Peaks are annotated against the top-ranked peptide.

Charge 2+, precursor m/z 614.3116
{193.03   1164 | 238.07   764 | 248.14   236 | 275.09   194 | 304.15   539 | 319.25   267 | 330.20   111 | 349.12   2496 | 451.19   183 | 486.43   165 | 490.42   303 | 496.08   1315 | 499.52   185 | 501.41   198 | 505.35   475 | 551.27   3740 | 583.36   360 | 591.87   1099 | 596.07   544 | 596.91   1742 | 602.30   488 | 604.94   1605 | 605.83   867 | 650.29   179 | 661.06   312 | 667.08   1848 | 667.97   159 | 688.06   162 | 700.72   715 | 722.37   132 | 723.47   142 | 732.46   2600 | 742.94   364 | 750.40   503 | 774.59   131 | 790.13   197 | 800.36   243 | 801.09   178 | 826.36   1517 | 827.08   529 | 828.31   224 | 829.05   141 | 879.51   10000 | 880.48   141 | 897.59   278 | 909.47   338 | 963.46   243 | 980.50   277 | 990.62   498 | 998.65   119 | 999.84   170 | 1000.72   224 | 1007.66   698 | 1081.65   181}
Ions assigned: 248.14: y2, 319.25: y3, 505.35: y4, 732.46: y6, 879.51: y7, 1007.66: y8, 349.12: b2, 909.47: b6, 980.50: b7, 602.30: y5-17, 990.62: y8-17, 963.46: b7-17, 193.03: a1, 496.08: b3 or y8-17^2+, 880.48: y7 13C
Plausible peptides:
1. (+57.02)-YQFLNWATK - 90%
Error: +0.2 ppm; Share of listed intensity explained: 50%; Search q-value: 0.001; Protein: Aconitate hydratase A (acnA, P63433); Location: 157-165; Precursor neutral mass: 1226.609 Da; Order taken from the database: L4-N5, T8-K9

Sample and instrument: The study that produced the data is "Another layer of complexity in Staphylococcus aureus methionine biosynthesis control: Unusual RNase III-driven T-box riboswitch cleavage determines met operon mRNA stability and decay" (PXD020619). The sample derives from Staphylococcus aureus subsp. aureus str. Newman. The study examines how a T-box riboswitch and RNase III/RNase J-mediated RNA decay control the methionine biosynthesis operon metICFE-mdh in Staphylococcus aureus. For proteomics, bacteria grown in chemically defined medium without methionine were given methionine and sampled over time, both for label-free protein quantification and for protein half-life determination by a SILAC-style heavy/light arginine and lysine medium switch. Sample conditions: strain: Newman; material: cells; medium: chemically defined medium without methionine; treatment: methionine addition after methionine deprivation; dose: 10 mM methionine. Enzymatic digestion was performed using trypsin. Fragment m/z values are accurate only to about 0.5.